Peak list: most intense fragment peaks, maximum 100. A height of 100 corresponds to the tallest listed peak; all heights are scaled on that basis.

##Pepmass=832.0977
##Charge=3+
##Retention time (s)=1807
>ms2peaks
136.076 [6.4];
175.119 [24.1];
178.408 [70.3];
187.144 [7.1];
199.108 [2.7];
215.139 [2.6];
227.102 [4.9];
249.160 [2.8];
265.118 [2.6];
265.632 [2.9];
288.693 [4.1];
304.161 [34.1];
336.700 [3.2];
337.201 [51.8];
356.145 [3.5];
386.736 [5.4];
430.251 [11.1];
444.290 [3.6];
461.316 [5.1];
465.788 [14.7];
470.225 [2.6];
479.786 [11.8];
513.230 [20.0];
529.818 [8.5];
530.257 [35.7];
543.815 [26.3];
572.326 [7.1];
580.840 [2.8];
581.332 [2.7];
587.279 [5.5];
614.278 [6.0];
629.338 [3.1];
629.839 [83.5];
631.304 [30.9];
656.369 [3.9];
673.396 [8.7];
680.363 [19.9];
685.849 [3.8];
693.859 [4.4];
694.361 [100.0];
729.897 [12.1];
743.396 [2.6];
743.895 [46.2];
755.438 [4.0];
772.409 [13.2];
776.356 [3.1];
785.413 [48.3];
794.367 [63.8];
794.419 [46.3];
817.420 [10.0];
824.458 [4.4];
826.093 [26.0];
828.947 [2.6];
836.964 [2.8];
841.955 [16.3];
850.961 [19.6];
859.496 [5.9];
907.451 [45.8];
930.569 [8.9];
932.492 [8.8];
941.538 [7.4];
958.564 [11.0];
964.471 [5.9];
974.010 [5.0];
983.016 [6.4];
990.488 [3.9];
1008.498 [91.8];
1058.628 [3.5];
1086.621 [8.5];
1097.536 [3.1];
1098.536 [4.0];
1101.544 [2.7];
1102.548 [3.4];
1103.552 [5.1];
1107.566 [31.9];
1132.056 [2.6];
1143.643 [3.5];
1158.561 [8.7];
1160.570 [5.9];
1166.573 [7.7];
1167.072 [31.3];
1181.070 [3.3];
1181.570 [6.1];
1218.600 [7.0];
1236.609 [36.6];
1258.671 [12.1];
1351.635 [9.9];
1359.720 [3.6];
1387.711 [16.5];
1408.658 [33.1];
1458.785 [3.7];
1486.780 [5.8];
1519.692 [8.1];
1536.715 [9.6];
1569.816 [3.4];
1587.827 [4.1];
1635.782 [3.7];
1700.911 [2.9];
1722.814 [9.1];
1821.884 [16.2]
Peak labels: 136.076 immonium Y, 175.119 y1, 187.144 int(TL-CO), 199.108 int(TP), 215.139 int(TL), 227.102 int(PE), 265.118 int(YT), 265.632 y4^2+, 304.161 y2, 337.201 b3^2+, 356.145 int(PEE), 386.736 b4^2+, 430.251 b5^2+, 461.316 b1, 479.786 b6^2+, 513.230 y4-NH3, 530.257 y4, 543.815 b7^2+, 572.326 b8^2+, 614.278 y5-NH3, 629.839 b9^2+, 631.304 y5, 656.369 b3-NH3, 673.396 b3, 685.849 b10-NH3^2+, 694.361 b10^2+, 743.895 b11^2+, 755.438 b4-NH3, 776.356 y6-H2O, 785.413 b12-H2O^2+, 794.367 y6, 794.419 b12^2+, 826.093 parent-H2O^3+, 841.955 b13-H2O^2+, 850.961 b13^2+, 859.496 b5, 907.451 y7, 930.569 a6, 932.492 b14^2+, 941.538 b6-NH3, 958.564 b6, 974.010 b15-H2O^2+, 983.016 b15^2+, 990.488 y8-H2O, 1008.498 y8, 1058.628 a7, 1086.621 b7, 1107.566 y9, 1143.643 b8, 1218.600 y10-H2O, 1236.609 y10, 1258.671 b9, 1351.635 y11, 1359.720 a10, 1387.711 b10, 1408.658 y12, 1458.785 a11, 1486.780 b11, 1519.692 y13-NH3, 1536.715 y13, 1569.816 b12-H2O, 1587.827 b12, 1635.782 y14, 1700.911 b13, 1722.814 y15, 1821.884 y16
Top candidate: [+304.2071]-RPDVSVQGDEVTLYTPEER (prob. 0.99)
Precursor error: +1.6 ppm
Explained intensity: 81%
Bond coverage: 16 of 18
Species: Homo sapiens
Precursor neutral mass: 2493.271 Da

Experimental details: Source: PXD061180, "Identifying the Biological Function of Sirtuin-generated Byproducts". Sample: Homo sapiens. Sample conditions: strain: HCT116; material: cell lysate; extract: soluble fraction after 48-58 °C heat gradient; multiplexed treatments: water control, O-acetyl-ADP-ribose, ADP-ribose, nicotinamide, NAD, AMP (1 mM each). Cleavage enzyme: trypsin. How were the spectra acquired? On Orbitrap Fusion Lumos, using HCD.